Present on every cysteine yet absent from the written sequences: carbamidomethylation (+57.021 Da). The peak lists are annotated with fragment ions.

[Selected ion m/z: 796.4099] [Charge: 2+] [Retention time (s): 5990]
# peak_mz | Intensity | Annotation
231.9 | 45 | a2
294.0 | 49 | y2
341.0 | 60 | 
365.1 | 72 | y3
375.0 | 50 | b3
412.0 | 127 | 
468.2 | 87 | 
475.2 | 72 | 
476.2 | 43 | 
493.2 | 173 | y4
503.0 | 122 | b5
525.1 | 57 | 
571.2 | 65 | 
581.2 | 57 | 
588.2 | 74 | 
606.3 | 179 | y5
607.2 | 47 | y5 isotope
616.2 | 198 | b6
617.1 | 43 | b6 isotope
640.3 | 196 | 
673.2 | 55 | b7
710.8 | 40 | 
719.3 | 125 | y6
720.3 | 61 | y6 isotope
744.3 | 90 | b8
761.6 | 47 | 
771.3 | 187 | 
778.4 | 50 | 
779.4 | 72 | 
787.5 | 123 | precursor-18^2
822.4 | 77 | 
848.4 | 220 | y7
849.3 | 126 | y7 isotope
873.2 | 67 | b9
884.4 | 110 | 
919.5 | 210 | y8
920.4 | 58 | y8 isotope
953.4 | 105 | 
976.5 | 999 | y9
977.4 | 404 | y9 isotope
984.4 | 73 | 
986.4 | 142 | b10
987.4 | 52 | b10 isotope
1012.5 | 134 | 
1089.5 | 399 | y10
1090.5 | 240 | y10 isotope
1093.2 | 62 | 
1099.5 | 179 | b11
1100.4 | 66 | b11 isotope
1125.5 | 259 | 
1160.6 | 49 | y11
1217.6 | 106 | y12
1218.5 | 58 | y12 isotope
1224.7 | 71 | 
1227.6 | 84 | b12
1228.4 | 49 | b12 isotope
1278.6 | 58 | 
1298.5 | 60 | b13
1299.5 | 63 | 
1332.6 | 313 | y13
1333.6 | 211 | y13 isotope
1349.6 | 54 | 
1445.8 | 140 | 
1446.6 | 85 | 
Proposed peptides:
* CVDGALGAELLQAFK (confidence 0.99)
Chemical formula: C70H114N18O22S
Explained intensity: 69%
Bond coverage: 12 of 14
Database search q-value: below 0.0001
Order not shown by the fragments: C1-V2, F14-K15

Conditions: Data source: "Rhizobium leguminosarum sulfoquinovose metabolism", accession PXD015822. Organism(s): Rhizobium cf. leguminosarum. The protease here was trypsin. The spectra come from LTQ Orbitrap Elite, and fragmentation was by CID. Low-resolution MS/MS; allow 0.5 m/z on fragment masses.